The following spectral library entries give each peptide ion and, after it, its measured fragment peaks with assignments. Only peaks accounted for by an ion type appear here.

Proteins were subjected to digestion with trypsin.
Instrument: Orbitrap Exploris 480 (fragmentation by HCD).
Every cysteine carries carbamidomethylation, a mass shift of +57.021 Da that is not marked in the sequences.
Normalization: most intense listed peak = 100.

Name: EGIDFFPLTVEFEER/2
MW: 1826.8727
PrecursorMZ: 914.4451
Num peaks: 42
120.081 11 imm. F
169.061 2 b2-H2O
175.119 5 y1
183.149 2 internal-PL-CO
187.071 6 b2
211.144 2 internal-PL
229.118 2 internal-ID
235.108 4 internal-DF-CO
249.124 1 internal-EF-CO
263.103 5 internal-DF
267.150 2 internal-FF-CO
277.119 5 internal-EF
282.145 5 b3-H2O
286.140 3 internal-GID
295.144 2 internal-FF
300.156 1 b3
304.162 5 y2
312.192 2 internal-PLT
376.187 1 internal-IDF
397.172 17 b4-H2O
410.172 2 internal-DFF
415.182 5 b4
433.206 2 y3
534.256 3 a5
540.303 2 internal-PLTVE
544.240 4 b5-H2O
560.288 2 y9^2
562.251 4 b5
580.273 7 y4
681.325 2 a6
691.306 1 b6-H2O
709.315 7 b6
808.383 6 y6
909.431 10 y7
1022.515 6 y8
1101.556 2 b10-H2O
1102.547 3 y9-NH3
1119.567 100 b10
1249.620 1 y10-NH3
1266.636 22 y10
1413.705 7 y11
1528.732 6 y12
Match probability: 99%

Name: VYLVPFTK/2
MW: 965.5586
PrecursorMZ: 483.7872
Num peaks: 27
120.081 6 imm. F
129.102 5 y1-H2O
130.086 2 y1-NH3
136.076 71 imm. Y
147.113 3 y1
185.165 4 internal-LV-CO
197.128 2 internal-VP
213.160 2 internal-LV
230.150 5 y2-H2O
235.144 58 a2
245.129 9 b2-H2O
248.161 21 y2
249.124 1 internal-FT
249.160 6 internal-YL-CO
263.139 23 b2
277.155 7 internal-YL
328.166 2 internal-PFT-H2O
346.176 14 internal-PFT
376.223 5 b3
395.229 7 y3
445.243 2 internal-VPFT
474.271 9 y4-H2O
492.281 100 y4
573.339 3 y5-H2O
591.349 16 y5
704.434 20 y6
867.497 7 y7
Match probability: 99%